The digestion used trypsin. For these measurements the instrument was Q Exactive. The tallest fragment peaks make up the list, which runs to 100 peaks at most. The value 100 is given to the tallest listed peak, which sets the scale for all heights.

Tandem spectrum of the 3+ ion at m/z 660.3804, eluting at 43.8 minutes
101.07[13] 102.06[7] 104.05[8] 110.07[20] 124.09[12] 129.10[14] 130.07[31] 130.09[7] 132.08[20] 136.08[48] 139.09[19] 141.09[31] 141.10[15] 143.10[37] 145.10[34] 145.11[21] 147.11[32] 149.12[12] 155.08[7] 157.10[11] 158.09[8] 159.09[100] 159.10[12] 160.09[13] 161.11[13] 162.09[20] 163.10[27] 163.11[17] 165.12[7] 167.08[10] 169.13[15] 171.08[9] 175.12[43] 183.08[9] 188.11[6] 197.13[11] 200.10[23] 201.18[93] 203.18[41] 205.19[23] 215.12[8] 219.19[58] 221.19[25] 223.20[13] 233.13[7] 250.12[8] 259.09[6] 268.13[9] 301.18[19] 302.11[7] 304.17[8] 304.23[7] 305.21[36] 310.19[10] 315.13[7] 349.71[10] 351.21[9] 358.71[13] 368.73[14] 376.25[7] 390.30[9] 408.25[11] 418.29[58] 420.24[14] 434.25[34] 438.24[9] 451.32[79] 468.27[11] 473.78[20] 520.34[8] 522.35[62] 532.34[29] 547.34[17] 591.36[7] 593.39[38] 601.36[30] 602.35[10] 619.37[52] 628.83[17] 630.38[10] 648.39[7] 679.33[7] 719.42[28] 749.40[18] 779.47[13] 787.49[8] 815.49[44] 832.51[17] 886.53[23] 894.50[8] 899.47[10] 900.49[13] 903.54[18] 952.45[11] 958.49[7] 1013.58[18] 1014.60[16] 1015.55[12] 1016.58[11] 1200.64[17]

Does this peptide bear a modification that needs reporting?
Yes. Modification(s): an iTRAQ 8-plex tag on the N-terminus and an iTRAQ 8-plex tag on K13.

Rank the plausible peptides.
(+304.21)-INSPVAQADWAAK(+304.21) - 99%

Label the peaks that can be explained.
immonium Q	101.07
immonium W	159.09
intact tag	305.21
int QAD	315.13
a1	390.30
b1	418.29
y1	451.32
y2	522.35
b2	532.34
y3	593.39
b3-H2O	601.36
b3	619.37
y4	779.47
a5	787.49
b5	815.49
b6	886.53
y5	894.50
b9	1200.64

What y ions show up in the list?
y1, y2, y3, y4 and y5.

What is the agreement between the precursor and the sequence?
Theoretical m/z 660.3772; mass error +4.9 ppm.

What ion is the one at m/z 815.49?
The ion observed at m/z 815.49 is b5. It represents the first 5 residues (INSPV), charge 1+.